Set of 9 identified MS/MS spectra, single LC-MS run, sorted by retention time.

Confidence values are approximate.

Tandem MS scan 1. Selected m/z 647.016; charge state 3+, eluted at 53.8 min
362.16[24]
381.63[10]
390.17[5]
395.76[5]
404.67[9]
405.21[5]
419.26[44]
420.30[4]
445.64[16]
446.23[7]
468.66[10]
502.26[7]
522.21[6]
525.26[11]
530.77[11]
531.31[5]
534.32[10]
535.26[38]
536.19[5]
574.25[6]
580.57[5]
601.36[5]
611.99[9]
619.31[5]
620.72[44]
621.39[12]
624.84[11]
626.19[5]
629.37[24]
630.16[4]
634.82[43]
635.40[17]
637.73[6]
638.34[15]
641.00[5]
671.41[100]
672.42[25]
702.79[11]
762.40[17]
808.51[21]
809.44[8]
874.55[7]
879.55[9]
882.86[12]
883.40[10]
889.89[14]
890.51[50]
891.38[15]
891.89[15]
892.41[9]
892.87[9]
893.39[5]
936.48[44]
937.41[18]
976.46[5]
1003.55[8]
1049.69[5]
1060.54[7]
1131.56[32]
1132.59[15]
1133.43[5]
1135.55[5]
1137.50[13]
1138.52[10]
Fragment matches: 446.23 [y_4], 574.25 [y_5 +Q], 671.41 [y_6 +P], 808.51 [y_7 +H], 404.67 [y_7++], 879.55 [y_8 +A], 936.48 [y_9 +G], 468.66 [y_9++], 1049.69 [y_10 +L], 525.26 [y_10++], 702.79 [y_13++ +INQ], 535.26 [b_2 +[TMTpro]-DD], 762.40 [b_4 +IN], 890.51 [b_5 +Q], 1003.55 [b_6 +L], 1060.54 [b_7 +G], 530.77 [b_7++], 1131.56 [b_8 +A], 634.82 [b_9++ +H], 882.86 [b_14++], 395.76 [y_7-H2O++], 536.19 [b_2 isotope], 672.42 [y_6 isotope], 809.44 [y_7 isotope], 891.38 [b_5 isotope], 937.41 [y_9 isotope], 1132.59 [b_8 isotope]
Candidate: [TMTpro]-DDINQLGAHPQTGLR (99%)
Molecular formula: C76[13C]7H136N24[15N]2O27
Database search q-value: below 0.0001
Protein match: histidine kinase (KY5_8075c, A0A291QNJ8)
Organism: Streptomyces formicae
Order not fixed by the main ion series: D1-D2, I3-N4, T12-L14

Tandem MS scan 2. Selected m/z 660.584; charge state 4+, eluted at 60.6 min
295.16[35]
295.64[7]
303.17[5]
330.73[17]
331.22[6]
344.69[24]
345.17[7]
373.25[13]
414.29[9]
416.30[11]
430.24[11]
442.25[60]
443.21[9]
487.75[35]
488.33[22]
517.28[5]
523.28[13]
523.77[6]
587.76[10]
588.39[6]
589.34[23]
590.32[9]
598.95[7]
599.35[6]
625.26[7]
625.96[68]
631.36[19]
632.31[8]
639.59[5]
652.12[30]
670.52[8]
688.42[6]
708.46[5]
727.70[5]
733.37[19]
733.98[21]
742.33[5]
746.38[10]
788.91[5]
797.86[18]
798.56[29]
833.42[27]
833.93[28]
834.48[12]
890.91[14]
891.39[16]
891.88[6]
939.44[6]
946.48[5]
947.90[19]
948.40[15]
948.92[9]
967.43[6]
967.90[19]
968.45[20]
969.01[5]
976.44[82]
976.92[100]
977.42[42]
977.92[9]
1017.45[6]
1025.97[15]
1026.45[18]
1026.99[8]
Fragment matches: 303.17 [y_3 +GAR], 416.30 [y_4 +I], 517.28 [y_5 +T], 631.36 [y_6 +N], 746.38 [y_7 +D], 946.48 [y_9 +TV], 625.26 [y_11++ +RF], 797.86 [y_14++ +ETD], 833.42 [y_15++ +A], 891.39 [y_16++ +D], 948.40 [y_17++ +N], 976.92 [y_18++ +G], 1026.45 [y_19++ +V], 442.25 [b_1 +[TMTpro]-H], 589.34 [b_2 +F], 295.16 [b_2++], 688.42 [b_3 +V], 344.69 [b_3++], 373.25 [b_4++ +G], 430.24 [b_5++ +N], 487.75 [b_6++ +D], 523.28 [b_7++ +A], 587.76 [b_8++ +E], 414.29 [a_1], 733.37 [y_13++ or y_20+++], 443.21 [b_1 isotope], 590.32 [b_2 isotope], 632.31 [y_6 isotope]
Candidate: [TMTpro]-HFVGNDAETDRFTVDNTIGAR (99%)
Molecular formula: C107[13C]7H176N32[15N]2O38
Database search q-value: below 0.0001
Protein match: Beta-glucosidase (KY5_2472c, A0A291Q6S7)
Organism: Streptomyces formicae
Order not fixed by the main ion series: T9-D10, R11-F12, T13-V14, G19-R21

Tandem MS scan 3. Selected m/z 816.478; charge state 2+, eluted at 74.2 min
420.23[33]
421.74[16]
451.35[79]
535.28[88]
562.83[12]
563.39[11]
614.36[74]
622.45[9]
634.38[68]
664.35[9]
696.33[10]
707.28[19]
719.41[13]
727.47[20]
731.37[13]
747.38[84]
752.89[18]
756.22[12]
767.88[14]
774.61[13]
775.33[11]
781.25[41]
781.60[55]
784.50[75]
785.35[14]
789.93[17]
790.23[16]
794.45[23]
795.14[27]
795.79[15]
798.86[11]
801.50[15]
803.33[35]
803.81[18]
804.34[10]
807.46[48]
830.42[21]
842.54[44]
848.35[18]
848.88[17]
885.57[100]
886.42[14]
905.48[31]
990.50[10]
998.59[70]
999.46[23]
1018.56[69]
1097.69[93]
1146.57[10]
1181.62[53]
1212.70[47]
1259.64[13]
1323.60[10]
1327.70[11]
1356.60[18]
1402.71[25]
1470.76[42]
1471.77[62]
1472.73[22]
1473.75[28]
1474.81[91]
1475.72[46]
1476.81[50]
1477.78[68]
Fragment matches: 451.35 [y_1 +K[TMTpro]], 614.36 [y_2 +Y], 727.47 [y_3 +L], 784.50 [y_4 +G], 885.57 [y_5 +T], 998.59 [y_6 +I], 1097.69 [y_7 +V], 1212.70 [y_8 +D], 420.23 [b_1 +[TMTpro]-D], 535.28 [b_2 +D], 634.38 [b_3 +V], 747.38 [b_4 +I], 848.35 [b_5 +T], 905.48 [b_6 +G], 1018.56 [b_7 +L], 1181.62 [b_8 +Y], 830.42 [b_5-H2O], 719.41 [a_4], 807.46 [prec-H2O++], 785.35 [y_4 isotope], 886.42 [y_5 isotope], 999.46 [y_6 isotope]
Candidate: [TMTpro]-DDVITGLYK[TMTpro] (99%)
Molecular formula: C62[13C]14H124N12[15N]4O22
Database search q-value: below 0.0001
Protein match: Dihydrolipoyl dehydrogenase (KY5_2165, A0A291Q6R6)
Organism: Streptomyces formicae
Order not fixed by the main ion series: none

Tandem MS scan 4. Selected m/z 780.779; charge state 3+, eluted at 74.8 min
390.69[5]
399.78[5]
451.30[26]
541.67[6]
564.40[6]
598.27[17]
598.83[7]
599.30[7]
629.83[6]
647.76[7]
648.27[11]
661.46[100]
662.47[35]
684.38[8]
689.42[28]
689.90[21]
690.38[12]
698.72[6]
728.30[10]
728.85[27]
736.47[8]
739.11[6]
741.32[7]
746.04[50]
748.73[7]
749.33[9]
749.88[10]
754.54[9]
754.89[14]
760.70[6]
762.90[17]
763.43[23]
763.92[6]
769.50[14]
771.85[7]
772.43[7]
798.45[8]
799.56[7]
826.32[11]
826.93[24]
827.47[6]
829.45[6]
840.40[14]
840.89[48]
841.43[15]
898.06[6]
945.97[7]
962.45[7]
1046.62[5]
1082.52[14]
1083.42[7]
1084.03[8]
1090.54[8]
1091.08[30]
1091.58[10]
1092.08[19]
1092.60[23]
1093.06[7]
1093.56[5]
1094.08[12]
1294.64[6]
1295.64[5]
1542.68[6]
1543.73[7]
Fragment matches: 451.30 [y_1 +K[TMTpro]], 564.40 [y_2 +I], 661.46 [y_3 +P], 798.45 [y_4 +H], 399.78 [y_4++], 1046.62 [y_6 +TF], 629.83 [y_8++ +LV], 684.38 [b_3 +[TMTpro]-IEH], 741.32 [b_4 +G], 1082.52 [b_7 +PED], 541.67 [b_7++], 598.27 [b_8++ +L], 1294.64 [b_9 +V], 648.27 [b_9++], 1542.68 [b_11 +TF], 771.85 [b_11++], 840.89 [b_12++ +H], 689.42 [b_10-H2O++], 762.90 [b_11-H2O++], 662.47 [y_3 isotope], 1083.42 [b_7 isotope], 1295.64 [b_9 isotope], 1543.73 [b_11 isotope]
Candidate: [TMTpro]-IEHGPEDLVTFHPIK[TMTpro] (99%)
Molecular formula: C96[13C]14H172N22[15N]4O29
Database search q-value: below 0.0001
Protein match: Streptogrisin-C (Serine protease C) (SGPC) (KY5_0717, A0A291Q2M1)
Organism: Streptomyces formicae
Order not fixed by the main ion series: I1-H3, P5-D7, T10-F11

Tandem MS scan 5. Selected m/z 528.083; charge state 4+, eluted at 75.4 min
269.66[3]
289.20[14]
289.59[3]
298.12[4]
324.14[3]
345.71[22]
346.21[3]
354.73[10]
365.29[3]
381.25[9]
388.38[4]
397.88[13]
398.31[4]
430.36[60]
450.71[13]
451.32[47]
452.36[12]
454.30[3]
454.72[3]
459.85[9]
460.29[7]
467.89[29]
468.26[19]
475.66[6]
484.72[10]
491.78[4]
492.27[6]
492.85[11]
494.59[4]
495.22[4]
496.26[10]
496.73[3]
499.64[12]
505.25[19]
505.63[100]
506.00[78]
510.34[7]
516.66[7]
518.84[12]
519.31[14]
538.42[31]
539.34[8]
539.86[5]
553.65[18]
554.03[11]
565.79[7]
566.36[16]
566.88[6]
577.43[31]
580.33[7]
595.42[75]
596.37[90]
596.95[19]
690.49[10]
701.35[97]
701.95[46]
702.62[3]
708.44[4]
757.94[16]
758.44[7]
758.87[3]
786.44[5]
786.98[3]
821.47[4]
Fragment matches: 451.32 [y_1 +K[TMTpro]], 538.42 [y_2 +S], 595.42 [y_3 +G], 708.44 [y_4 +I], 354.73 [y_4++], 459.85 [y_6++ +PL], 596.37 [b_5++], 701.35 [b_7++ +PL], 757.94 [b_8++ +I], 690.49 [y_4-H2O], 452.36 [y_1 isotope], 539.34 [y_2 isotope]
Candidate: [TMTpro]-EK[TMTpro]PDIPLIGSK[TMTpro] (99%)
Molecular formula: C78[13C]21H168N16[15N]6O26
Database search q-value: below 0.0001
Protein match: Ribonuclease J (rnj, A0A291QGQ4)
Organism: Streptomyces formicae
Order not fixed by the main ion series: E1-I5, P6-L7

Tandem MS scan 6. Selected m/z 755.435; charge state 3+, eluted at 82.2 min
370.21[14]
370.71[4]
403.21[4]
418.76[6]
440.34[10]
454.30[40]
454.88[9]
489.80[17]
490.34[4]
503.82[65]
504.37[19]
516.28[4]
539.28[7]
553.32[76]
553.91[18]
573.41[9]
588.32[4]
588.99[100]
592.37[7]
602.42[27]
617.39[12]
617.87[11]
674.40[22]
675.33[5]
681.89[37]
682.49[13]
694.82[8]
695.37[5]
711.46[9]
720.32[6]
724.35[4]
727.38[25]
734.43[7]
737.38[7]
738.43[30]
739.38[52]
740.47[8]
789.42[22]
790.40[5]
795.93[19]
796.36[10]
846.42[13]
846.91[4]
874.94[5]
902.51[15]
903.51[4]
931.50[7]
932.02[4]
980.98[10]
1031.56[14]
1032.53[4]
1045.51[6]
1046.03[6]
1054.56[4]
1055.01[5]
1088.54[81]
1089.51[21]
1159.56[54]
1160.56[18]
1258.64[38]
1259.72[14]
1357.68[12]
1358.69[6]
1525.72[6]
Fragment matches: 403.21 [y_3 +VER], 573.41 [y_5 +GL], 674.40 [y_6 +T], 789.42 [y_7 +D], 902.51 [y_8 +L], 1031.56 [y_9 +E], 1088.54 [y_10 +G], 1159.56 [y_11 +A], 1258.64 [y_12 +V], 1357.68 [y_13 +V], 1525.72 [y_15 +PA], 602.42 [b_3 +[TMTpro]-LLA], 739.38 [b_4 +H], 370.21 [b_4++], 418.76 [b_5++ +P], 454.30 [b_6++ +A], 503.82 [b_7++ +V], 553.32 [b_8++ +V], 588.99 [b_9++ +A], 617.39 [b_10++ +G], 681.89 [b_11++ +E], 738.43 [b_12++ +L], 795.93 [b_13++ +D], 846.42 [b_14++ +T], 874.94 [b_15++ +G], 931.50 [b_16++ +L], 980.98 [b_17++ +V], 1045.51 [b_18++ +E], 711.46 [a_4], 675.33 [y_6 isotope], 740.47 [b_4 isotope], 790.40 [y_7 isotope], 903.51 [y_8 isotope], 1032.53 [y_9 isotope], 1089.51 [y_10 isotope], 1160.56 [y_11 isotope], 1259.72 [y_12 isotope], 1358.69 [y_13 isotope]
Candidate: [TMTpro]-LLAHPAVVAGELDTGLVER (99%)
Molecular formula: C95[13C]7H171N25[15N]2O30
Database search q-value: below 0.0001
Protein match: Biotin-dependent 3-methylcrotonyl-coenzyme A carboxylase alpha1 subunit (KY5_2917, A0A291Q8X4)
Organism: Streptomyces formicae
Order not fixed by the main ion series: L1-A3

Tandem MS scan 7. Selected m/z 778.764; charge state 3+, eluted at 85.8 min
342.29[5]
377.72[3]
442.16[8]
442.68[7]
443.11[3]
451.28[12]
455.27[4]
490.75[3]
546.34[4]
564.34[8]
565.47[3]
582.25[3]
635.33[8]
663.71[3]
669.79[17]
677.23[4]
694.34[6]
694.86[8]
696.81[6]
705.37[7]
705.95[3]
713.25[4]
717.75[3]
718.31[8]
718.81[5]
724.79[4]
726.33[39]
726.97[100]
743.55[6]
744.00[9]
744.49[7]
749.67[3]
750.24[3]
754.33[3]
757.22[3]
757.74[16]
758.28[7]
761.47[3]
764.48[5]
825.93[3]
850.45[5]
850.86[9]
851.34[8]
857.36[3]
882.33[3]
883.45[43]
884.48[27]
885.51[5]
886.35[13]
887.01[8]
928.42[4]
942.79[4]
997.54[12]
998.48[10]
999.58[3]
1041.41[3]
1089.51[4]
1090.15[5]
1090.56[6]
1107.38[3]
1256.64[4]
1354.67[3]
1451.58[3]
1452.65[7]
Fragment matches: 758.28 [y_6], 997.54 [y_9 +PAA], 1354.67 [y_12 +PLM[Oxidation]], 726.33 [y_13++ +P], 546.34 [b_3 +[TMTpro]-AGL], 342.29 [b_4++ +H], 754.33 [b_5 +A], 377.72 [b_5++], 883.45 [b_6 +E], 669.79 [b_10++], 886.35 [y_16-H2O++ or y_16-NH3++], 884.48 [b_6 isotope]
Candidate: [TMTpro]-AGLHAEPPLM[Oxidation]PAAVEELLR (90%)
Molecular formula: C98[13C]7H173N25[15N]2O30S
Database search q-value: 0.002
Protein match: Putative cytochrome P450 (KY5_6369c, A0A291QIN3)
Organism: Streptomyces formicae
Order not fixed by the main ion series: A1-L3, P8-M10, P11-A13, V14-R19

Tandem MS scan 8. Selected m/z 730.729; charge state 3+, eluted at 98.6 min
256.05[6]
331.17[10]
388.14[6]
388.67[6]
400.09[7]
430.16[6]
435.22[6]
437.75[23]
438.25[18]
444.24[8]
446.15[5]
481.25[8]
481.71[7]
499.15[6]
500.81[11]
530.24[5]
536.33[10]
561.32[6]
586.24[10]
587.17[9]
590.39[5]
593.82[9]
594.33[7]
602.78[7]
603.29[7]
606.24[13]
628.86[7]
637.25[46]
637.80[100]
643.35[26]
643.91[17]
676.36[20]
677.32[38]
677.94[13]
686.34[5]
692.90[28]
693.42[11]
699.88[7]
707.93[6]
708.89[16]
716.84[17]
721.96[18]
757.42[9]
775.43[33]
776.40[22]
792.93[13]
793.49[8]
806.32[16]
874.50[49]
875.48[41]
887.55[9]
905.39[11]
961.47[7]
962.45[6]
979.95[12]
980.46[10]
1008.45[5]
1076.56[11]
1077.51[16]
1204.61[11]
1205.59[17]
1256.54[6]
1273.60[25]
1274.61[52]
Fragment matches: 331.17 [y_3 +VGR], 446.15 [y_4 +D], 606.24 [y_5 +C[Carbamidomethyl]], 677.32 [y_6 +A], 806.32 [y_7 +E], 905.39 [y_8 +V], 590.39 [b_3 +[TMTpro]-TAL], 887.55 [b_6 +PTV], 500.81 [b_7++ +L], 536.33 [b_8++ +A], 593.82 [b_9++ +D], 757.42 [b_12++ +VVE], 792.93 [b_13++ +A], 979.95 [b_16++ +C[Carbamidomethyl]DV], 1008.45 [b_17++ +G], 643.35 [b_10++ or y_12-H2O++], 692.90 [b_11++ or y_13-H2O++]
Candidate: [TMTpro]-TALPTVLADVVEAC[Carbamidomethyl]DVGR (90%)
Molecular formula: C88[13C]7H161N23[15N]2O31S
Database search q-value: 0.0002
Protein match: Uncharacterized protein (KY5_3497c, A0A291QAL7)
Organism: Streptomyces formicae
Order not fixed by the main ion series: T1-L3, P4-V6

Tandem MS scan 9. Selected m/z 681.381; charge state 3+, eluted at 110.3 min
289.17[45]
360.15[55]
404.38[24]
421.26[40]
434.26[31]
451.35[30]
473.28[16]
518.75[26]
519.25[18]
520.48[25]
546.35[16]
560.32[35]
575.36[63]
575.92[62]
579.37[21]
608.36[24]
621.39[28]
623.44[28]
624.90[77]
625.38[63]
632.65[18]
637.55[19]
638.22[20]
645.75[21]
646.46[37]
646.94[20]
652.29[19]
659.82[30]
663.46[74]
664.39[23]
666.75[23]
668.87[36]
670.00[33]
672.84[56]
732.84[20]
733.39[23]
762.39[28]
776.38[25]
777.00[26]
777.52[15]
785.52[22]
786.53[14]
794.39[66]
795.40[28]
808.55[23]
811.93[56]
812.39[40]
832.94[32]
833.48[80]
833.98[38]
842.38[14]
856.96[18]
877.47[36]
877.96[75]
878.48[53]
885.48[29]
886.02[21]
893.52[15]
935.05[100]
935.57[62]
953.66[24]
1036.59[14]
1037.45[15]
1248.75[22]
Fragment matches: 289.17 [y_3 +GGR], 360.15 [y_4 +A], 473.28 [y_5 +L], 560.32 [y_6 +S], 794.39 [y_8 +SM[Oxidation]], 893.52 [y_9 +V], 404.38 [b_1 +[TMTpro]-V], 808.55 [b_5], 1036.59 [b_7 +LD], 575.36 [b_8++ +L], 1248.75 [b_9 +V], 624.90 [b_9++], 668.87 [b_10++ +S], 785.52 [b_12++ +M[Oxidation]S], 842.38 [b_13++ +L], 877.96 [b_14++ +A], 832.94 [b_13-H2O++], 546.35 [a_3], 776.38 [b_12-H2O++ or y_8-H2O], 795.40 [y_8 isotope]
Candidate: [TMTpro]-VIGAYLDLVSM[Oxidation]SLAGGR (90%)
Molecular formula: C84[13C]7H153N21[15N]2O27S
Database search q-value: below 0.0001
Protein match: Membrane protein (KY5_4678, A0A291QDV8)
Organism: Streptomyces formicae
Order not fixed by the main ion series: I2-Y5, L6-D7, G15-R17

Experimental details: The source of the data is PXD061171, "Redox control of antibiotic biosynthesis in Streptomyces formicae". The sample material stems from Streptomyces formicae. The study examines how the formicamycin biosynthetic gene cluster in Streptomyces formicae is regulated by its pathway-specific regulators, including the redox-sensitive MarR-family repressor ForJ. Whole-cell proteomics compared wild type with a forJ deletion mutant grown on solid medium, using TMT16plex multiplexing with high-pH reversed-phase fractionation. Sample conditions: material: whole-cell biomass; medium: SFM agar; time: 5 days growth. Digestion enzyme: trypsin. The measurements used Orbitrap Eclipse as the mass spectrometer and CID for fragmentation. Fragments were measured at unit resolution, so match them within 0.5 m/z.